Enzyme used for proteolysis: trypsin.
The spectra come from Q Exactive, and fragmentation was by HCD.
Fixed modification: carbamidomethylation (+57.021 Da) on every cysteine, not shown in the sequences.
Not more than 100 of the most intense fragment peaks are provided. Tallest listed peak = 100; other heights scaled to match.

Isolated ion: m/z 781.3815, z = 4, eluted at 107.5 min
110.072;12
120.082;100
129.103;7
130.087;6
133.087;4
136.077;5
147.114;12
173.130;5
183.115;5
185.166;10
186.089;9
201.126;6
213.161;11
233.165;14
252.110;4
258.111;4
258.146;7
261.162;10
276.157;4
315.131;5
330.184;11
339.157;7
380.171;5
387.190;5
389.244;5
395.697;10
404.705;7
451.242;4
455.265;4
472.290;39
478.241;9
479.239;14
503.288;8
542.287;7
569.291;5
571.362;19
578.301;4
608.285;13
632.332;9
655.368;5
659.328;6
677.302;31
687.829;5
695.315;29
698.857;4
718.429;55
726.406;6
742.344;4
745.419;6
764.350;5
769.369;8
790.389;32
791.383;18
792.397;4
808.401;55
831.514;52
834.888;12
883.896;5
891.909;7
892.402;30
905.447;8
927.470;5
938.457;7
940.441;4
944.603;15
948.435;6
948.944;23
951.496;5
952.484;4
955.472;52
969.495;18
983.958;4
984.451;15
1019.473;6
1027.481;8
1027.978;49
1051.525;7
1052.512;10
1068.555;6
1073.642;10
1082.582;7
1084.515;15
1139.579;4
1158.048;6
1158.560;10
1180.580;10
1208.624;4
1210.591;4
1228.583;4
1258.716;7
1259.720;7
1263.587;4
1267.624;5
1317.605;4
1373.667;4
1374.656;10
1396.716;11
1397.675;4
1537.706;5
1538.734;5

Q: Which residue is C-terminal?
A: Lysine, symbol K.

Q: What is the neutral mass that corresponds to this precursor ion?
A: A neutral mass of 3121.497 Da follows from (m/z − 1.00728) × 4.

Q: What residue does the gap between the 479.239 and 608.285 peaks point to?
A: That is a gap of 129.046, so it matches glutamate (E) (residue mass 129.043).

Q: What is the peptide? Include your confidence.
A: HNQVESIFLSAIDMYGHQFCIENLQ[Deamidated]K - 0.98

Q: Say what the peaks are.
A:
m/z 120.082: F immonium
m/z 808.401: b7
m/z 955.472: b8
m/z 1027.978: y17++
m/z 790.389: b7-H2O
m/z 677.302: b6-H2O
m/z 892.402: y14++
m/z 695.315: b6
m/z 948.944: y15++
m/z 791.383: b7-NH3
m/z 1084.515: y18++
m/z 984.451: y16++
m/z 479.239: b4
m/z 233.165: internal-IF-CO
m/z 608.285: b5
m/z 110.072: H immonium
m/z 147.114: y1
m/z 834.888: y13++
m/z 261.162: internal-IF
m/z 1180.580: y9
m/z 1052.512: y8
m/z 395.697: b7-H2O++
m/z 1374.656: y11
m/z 478.241: b8++
m/z 632.332: y5
m/z 1027.481: b18-NH3++
m/z 503.288: y4
m/z 905.447: y7
m/z 769.369: y12++
m/z 339.157: b6-H2O++
m/z 258.146: y2-H2O
m/z 938.457: b8-NH3
m/z 129.103: y1-H2O
m/z 404.705: b7++
m/z 1051.525: b9-NH3
m/z 201.126: internal-SI
m/z 659.328: y10++
m/z 1158.048: y19++
m/z 1068.555: b9
m/z 1019.473: y17-NH3++
m/z 130.087: y1-NH3
m/z 745.419: y6
m/z 687.829: y11++
m/z 173.130: internal-SI-CO
m/z 883.896: y14-NH3++
m/z 1537.706: y12
m/z 380.171: b3
m/z 569.291: b10-H2O++
m/z 387.190: internal-SAID
m/z 136.077: Y immonium
m/z 183.115: internal-SI-H2O
m/z 927.470: a8
m/z 389.244: y3
m/z 1208.624: b11-H2O
m/z 940.441: y15-NH3++
m/z 578.301: b10++
m/z 276.157: y2
m/z 451.242: a4
m/z 252.110: b2

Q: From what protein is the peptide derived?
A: Acetyl-CoA carboxylase 1 (ACACA, Q13085), residues 1097 to 1122.